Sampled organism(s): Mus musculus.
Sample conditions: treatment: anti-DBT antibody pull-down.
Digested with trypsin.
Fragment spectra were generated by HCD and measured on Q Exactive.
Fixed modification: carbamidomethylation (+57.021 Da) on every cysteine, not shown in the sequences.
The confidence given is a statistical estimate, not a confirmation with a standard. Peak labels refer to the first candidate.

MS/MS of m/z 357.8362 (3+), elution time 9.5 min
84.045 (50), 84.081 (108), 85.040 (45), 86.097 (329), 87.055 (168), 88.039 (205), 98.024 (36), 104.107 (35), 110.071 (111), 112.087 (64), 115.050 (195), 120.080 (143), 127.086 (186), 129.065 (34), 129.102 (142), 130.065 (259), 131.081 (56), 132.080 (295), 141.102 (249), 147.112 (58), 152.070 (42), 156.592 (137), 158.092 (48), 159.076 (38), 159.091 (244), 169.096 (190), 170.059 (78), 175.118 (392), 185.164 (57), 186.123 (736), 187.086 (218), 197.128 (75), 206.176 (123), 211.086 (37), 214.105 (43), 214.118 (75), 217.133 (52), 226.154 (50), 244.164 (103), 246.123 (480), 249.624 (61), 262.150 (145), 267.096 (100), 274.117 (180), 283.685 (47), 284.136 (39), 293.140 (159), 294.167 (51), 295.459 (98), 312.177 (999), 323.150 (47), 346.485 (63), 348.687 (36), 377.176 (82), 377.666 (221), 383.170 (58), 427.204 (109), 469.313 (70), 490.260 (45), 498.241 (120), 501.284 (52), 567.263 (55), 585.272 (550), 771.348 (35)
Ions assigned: y1 +R at 175.118, y2 +H at 312.177, y2 2+ at 156.592, y3 +D at 427.204, y3 2+ at 214.105, y4 +A at 498.241, y4 2+ at 249.624, y5 +S at 585.272, y5 2+ at 293.140, y6 +W at 771.348, b2 +NV at 214.118, y1-NH3 at 158.092, y2-H2O at 294.167, y5-H2O at 567.263, y5-H2O 2+ at 284.136, y6-H2O 2+ at 377.176, y6-NH3 2+ at 377.666, a1 at 87.055, a2 at 186.123, int(SA-CO) at 131.081, int(SA) at 159.076, int(SW-CO) at 246.123, int(SW) at 274.117, Imm-D at 88.039, Imm-H at 110.071, Imm-R-NH3 at 112.087, Imm-W at 159.091
Likeliest peptide: NVSWSADHR
Match probability: 0.99
Could also be: none
Formula: C45H66N16O15
Share of listed intensity explained: 58%
Species: Mus musculus
Peptide ends: one end was not made by the enzyme